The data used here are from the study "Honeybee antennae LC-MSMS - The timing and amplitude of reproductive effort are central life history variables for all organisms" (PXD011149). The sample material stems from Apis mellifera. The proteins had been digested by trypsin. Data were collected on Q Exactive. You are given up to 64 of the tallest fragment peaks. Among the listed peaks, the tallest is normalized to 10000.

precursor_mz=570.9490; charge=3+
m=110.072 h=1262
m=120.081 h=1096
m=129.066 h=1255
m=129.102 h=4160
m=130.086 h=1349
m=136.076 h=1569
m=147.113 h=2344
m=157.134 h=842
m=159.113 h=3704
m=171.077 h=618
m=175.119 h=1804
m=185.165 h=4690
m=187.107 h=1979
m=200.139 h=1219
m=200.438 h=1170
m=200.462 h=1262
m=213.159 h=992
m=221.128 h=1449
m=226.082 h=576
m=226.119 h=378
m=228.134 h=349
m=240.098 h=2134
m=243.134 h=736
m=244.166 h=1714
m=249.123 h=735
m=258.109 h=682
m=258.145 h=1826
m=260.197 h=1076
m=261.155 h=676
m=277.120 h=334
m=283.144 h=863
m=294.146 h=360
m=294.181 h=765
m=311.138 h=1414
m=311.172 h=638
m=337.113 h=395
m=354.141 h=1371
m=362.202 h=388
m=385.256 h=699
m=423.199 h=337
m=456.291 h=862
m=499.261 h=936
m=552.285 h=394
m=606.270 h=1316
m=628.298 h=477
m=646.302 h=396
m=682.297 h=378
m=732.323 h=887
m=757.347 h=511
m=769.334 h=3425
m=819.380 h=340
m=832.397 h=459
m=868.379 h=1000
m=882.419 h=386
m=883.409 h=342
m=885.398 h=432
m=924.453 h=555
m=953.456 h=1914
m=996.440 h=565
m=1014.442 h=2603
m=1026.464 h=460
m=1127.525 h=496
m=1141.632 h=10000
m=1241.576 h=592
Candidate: VIEQNIEQEEHTNK
Match probability: 99%
Molecular formula: C71H115N21O28; Precursor mass error: +1.8 ppm; Protein: Syntaxin 1A isoform X1 (Syx1A, A0A7M7H3H3); Location: 99-112; Organism: Apis mellifera; Observed mass: 1709.825 Da
Peak identities:
- imm H, 110.072
- y(1)-H2O, 129.102
- y(1)-NH3, 130.086
- y(1), 147.113
- a(2), 185.165
- b(2), 213.159
- y(2), 261.155
- y(3), 362.202
- y(4), 499.261
- y(5), 628.298
- y(6), 757.347
- y(7)-NH3, 868.379
- y(7), 885.398
- y(8)-H2O, 996.440
- y(8), 1014.442
- y(9), 1127.525
- y(10), 1241.576